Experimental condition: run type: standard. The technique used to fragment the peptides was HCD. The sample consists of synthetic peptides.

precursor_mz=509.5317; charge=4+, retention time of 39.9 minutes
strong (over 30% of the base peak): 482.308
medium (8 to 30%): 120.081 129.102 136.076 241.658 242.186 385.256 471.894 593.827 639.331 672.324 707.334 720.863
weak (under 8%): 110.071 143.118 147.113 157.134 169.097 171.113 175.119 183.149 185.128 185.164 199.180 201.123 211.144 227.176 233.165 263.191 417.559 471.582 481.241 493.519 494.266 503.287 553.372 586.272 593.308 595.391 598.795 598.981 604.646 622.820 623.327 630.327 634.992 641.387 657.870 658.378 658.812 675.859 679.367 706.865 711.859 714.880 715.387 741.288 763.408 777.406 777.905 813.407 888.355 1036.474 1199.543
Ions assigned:
mz,ion
175.119,y1 +R
385.256,y3 +PL
482.308,y4 +P
241.658,y4++
595.391,y5 +L
242.186,b2 +LK
553.372,b5 +PTI
639.331,b11++
720.863,b12++ +Y
777.406,b13++ +L
630.327,b11-H2O++
711.859,b12-H2O++
183.149,int(LP-CO)
211.144,int(LP)
120.081,F immonium
136.076,Y immonium
777.905,b13++ iso1
Peptide call: LKPTIFSKDSC[Carbamidomethyl]YLPPLR - very likely, 90%
Elemental formula: C94H151N23O25S
Mass error: +0.2 ppm
Intensity explained: 57%
Bonds covered: 7 of 16
Neutral mass: 2034.098 Da
Order taken from the database: L1-K2, P3-I5, F6-C11, P15-L16